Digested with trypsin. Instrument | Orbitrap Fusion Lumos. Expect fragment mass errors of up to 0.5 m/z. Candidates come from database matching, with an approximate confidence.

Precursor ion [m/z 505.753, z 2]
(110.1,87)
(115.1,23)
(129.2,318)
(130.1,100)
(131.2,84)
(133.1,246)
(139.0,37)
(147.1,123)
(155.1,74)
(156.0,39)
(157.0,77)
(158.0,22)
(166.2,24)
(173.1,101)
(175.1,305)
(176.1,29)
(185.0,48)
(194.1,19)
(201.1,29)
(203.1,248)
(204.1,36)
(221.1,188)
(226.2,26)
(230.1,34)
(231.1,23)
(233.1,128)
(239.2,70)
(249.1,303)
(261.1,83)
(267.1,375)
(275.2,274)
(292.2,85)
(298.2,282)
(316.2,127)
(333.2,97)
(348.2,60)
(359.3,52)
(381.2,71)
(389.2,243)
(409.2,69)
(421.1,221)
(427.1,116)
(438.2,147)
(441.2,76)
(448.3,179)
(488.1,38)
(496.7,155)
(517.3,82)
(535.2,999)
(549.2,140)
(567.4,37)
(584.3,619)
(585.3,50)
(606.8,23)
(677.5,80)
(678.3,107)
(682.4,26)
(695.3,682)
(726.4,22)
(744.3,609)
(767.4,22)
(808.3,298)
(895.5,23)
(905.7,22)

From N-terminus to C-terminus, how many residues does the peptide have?
Peptide length = 8 residues.

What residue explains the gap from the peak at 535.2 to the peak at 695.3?
Difference 160.1, in line with cysteine (C) with carbamidomethylation (residue mass 160.0).

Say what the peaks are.
y1-H2O or y2-H2O²⁺ = 129.2; y1 = 147.1; a2 = 175.1; b2-H2O = 185.0; b2 = 203.1; y2 = 275.2; b3-H2O = 298.2; b3 = 316.2; y5²⁺ = 348.2; y3 = 438.2; y7²⁺ = 448.3; prec-H2O²⁺ = 496.7; y4-H2O = 517.3; y4 = 535.2; y5-NH3 = 678.3; y5 = 695.3; y6 = 808.3; y7 = 895.5

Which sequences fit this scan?
1. DSLC(+57.02)PYKK	99%

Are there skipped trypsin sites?
The sequence shows 1: after K7.

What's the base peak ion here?
m/z 535.2 represents y4, namely the last 4 residues (PYKK), charge 1+.